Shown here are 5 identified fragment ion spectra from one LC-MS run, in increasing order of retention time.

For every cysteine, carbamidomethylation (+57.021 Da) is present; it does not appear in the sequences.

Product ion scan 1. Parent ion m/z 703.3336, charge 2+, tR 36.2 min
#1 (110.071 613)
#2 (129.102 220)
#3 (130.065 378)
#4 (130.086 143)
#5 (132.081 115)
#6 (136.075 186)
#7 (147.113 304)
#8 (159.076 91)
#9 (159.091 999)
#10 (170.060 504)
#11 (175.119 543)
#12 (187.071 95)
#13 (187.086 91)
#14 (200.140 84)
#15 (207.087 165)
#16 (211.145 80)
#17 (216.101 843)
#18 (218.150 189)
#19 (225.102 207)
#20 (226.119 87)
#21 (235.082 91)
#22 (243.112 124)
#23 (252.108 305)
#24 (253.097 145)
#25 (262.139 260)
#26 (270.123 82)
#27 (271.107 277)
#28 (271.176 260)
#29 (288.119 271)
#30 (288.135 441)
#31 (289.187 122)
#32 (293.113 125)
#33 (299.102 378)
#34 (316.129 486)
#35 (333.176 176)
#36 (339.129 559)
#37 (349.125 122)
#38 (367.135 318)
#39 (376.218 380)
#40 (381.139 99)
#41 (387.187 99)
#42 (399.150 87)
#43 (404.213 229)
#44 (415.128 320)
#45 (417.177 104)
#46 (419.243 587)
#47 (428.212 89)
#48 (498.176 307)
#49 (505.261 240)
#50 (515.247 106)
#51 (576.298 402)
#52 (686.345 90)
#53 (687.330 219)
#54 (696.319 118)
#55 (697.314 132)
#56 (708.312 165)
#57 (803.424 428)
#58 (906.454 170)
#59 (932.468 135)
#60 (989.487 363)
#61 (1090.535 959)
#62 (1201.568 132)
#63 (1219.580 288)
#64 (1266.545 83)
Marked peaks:
mz,ion
147.11,y1
218.15,y2
289.19,y3
376.22,y4
505.26,y5
576.30,y6
803.42,y8
932.47,y9
989.49,y10
1090.54,y11
1219.58,y12
316.13,b2
417.18,b3
129.10,y1-18
130.09,y1-17
200.14,y2-18
271.18,y3-18
686.35,y7-18
687.33,y7-17
1201.57,y12-18
288.14,a2
288.12,internal ETG
387.19,internal TGEV
428.21,internal EVQA
159.09,imm. W
Peptide call: WETGEVQAQ[Deamidated]SAAK 99%
Monoisotopic mass: 1404.6521 Da
Matched intensity: 44%
Residues whose order the peaks leave open: V6-Q7

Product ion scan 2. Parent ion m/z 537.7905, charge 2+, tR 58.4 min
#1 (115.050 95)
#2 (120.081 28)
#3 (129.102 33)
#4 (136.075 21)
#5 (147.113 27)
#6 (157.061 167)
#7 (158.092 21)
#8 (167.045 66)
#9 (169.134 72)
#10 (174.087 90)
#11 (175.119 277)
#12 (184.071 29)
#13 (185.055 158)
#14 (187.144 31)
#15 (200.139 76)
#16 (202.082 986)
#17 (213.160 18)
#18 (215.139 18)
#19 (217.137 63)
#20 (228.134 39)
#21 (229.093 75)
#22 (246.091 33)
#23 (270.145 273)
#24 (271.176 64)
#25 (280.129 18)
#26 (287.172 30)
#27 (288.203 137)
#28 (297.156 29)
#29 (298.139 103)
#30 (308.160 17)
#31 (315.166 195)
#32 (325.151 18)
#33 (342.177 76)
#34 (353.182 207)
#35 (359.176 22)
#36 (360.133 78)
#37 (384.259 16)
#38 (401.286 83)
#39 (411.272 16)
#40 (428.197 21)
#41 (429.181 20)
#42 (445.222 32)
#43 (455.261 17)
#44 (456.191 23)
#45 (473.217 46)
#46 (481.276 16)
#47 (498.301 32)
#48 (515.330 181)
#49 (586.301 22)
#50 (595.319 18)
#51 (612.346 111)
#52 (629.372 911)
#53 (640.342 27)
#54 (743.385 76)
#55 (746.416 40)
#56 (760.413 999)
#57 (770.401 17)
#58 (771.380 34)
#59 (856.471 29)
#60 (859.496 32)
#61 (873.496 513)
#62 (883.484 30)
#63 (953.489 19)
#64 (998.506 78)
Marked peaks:
mz,ion
175.12,y1
288.20,y2
401.29,y3
515.33,y4
629.37,y5
760.41,y6
873.50,y7
202.08,b2
315.17,b3
158.09,y1-17
271.18,y2-17
384.26,y3-17
498.30,y4-17
612.35,y5-17
743.39,y6-17
856.47,y7-17
184.07,b2-18
185.06,b2-17
297.16,b3-18
298.14,b3-17
428.20,b4-18
429.18,b4-17
174.09,a2
287.17,a3
200.14,internal NL-28
228.13,internal NL
229.09,internal NN
246.09,internal MN
342.18,internal NNI
359.18,internal NLM
360.13,internal MNN
455.26,internal NNIL
473.22,internal NLMN
Peptide call: SNLMNNILR 99%
Monoisotopic mass: 1073.5652 Da
Matched intensity: 78%
Residues whose order the peaks leave open: S1-N2

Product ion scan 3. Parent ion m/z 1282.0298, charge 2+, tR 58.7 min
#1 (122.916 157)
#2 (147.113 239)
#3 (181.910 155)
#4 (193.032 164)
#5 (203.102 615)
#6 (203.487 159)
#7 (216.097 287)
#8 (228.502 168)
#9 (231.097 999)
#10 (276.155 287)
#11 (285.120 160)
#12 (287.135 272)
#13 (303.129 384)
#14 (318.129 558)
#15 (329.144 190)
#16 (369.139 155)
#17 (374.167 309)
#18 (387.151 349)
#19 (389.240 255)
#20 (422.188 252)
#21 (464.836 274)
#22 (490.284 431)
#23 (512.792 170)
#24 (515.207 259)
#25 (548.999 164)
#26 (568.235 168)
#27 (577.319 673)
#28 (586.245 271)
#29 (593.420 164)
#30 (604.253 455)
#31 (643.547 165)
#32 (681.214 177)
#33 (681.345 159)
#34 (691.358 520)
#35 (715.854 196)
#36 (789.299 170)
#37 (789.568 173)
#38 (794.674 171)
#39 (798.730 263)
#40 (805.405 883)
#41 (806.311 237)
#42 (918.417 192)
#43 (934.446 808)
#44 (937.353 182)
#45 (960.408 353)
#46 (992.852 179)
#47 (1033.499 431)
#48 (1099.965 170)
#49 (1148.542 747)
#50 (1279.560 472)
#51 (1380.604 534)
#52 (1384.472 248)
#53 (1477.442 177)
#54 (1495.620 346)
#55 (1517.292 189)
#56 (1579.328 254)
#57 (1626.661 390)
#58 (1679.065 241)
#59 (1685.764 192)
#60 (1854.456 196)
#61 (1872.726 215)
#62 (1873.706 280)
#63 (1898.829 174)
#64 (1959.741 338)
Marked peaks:
mz,ion
147.11,y1
276.16,y2
389.24,y3
490.28,y4
577.32,y5
691.36,y6
805.41,y7
934.45,y8
1033.50,y9
1148.54,y10
1279.56,y11
1380.60,y12
231.10,b2
318.13,b3
604.25,b6
806.31,b8
937.35,b9
387.15,b4-18
515.21,b5-18
586.25,b6-18
789.30,b8-17
203.10,a2
216.10,internal SQ
285.12,internal SSQ-18
287.14,internal SQA
303.13,internal SSQ
374.17,internal SSQA
Peptide call: TESSQASDMMDTMDVENNSTLEK 99%
Monoisotopic mass: 2562.0408 Da
Matched intensity: 60%
Residues whose order the peaks leave open: T1-E2, S4-A6, S7-D8, M10-D11

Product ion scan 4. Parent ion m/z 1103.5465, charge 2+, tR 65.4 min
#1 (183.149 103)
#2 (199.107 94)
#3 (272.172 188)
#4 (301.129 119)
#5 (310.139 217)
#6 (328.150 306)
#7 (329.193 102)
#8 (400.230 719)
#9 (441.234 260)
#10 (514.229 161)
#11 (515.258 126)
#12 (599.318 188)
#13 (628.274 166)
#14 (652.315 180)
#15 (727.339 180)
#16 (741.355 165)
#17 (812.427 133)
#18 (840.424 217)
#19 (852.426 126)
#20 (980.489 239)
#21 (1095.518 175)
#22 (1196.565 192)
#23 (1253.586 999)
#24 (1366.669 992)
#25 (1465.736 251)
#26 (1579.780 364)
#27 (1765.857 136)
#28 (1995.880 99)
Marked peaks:
mz,ion
272.17,y2
329.19,y3
400.23,y4
515.26,y5
652.32,y6
852.43,y8
980.49,y9
1095.52,y10
1196.57,y11
1253.59,y12
1366.67,y13
1465.74,y14
1579.78,y15
1765.86,y16
441.23,b4
741.36,b6
840.42,b7
183.15,a2
812.43,a7
199.11,internal PT
301.13,internal WN
310.14,internal PTE-18
328.15,internal PTE
514.23,internal PTEW
628.27,internal PTEWN
727.34,internal PTEWNV
Peptide call: LPTEWNVLGTDQSLHDAGPR 99%
Monoisotopic mass: 2205.0814 Da
Matched intensity: 96%
Residues whose order the peaks leave open: L1-E4, S13-L14, P19-R20

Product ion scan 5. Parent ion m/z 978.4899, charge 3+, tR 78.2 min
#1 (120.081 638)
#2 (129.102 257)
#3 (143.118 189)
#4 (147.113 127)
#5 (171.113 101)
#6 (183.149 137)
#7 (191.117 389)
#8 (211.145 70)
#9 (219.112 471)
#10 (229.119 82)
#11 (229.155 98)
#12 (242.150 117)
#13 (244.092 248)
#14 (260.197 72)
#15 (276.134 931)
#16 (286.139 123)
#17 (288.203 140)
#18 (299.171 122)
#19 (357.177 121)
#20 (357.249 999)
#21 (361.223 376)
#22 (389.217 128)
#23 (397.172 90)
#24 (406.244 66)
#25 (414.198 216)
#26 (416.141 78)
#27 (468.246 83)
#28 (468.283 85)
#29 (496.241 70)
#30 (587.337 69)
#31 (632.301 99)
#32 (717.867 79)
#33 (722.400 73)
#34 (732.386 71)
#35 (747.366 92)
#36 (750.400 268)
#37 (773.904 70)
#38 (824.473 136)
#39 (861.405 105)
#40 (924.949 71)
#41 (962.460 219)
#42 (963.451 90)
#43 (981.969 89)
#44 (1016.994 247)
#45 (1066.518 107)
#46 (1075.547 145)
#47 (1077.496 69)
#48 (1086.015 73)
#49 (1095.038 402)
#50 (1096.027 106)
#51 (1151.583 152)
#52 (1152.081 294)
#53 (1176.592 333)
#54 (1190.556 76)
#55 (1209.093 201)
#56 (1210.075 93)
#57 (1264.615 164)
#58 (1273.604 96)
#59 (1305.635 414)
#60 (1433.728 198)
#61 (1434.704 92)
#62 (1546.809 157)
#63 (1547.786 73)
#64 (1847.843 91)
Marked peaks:
mz,ion
147.11,y1
260.20,y2
357.25,y3
587.34,y5
747.37,y6
861.41,y7
962.46,y8
1075.55,y9
1176.59,y10
1305.64,y11
1433.73,y12
1546.81,y13
773.90,y13^2+
1016.99,y18^2+
1095.04,y20^2+
1151.58,y21^2+
1209.09,y22^2+
219.11,b2
276.13,b3
389.22,b4
632.30,b6
129.10,y1-18
468.28,y4-18
1264.62,y23-17^2+
191.12,a2
361.22,a4
143.12,internal GL-28
171.11,internal GL
183.15,internal PL-28
211.15,internal PL
229.12,internal DL
242.15,internal LQ
244.09,internal QD
286.14,internal DLG
299.17,internal GLQ
357.18,internal LQD
414.20,internal GLQD
416.14,internal NGED
120.08,imm. F
1152.08,y21^2+ 13C
Peptide call: FAGLQDLGVANGEDLKETLTNCTEPLK 99%
Monoisotopic mass: 2932.4488 Da
Matched intensity: 80%
Residues whose order the peaks leave open: F1-A2, G8-V9, A10-D14, T23-E24

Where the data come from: Organism: Homo sapiens. Sample conditions: clinical group: histologically normal; time: adult; material: B cells; extract: basic reversed-phase peptide fractionation; method: basic reversed-phase fractionation, LTQ Orbitrap Elite; fraction: 18. Proteolytic enzyme: trypsin. Dissociation method: HCD.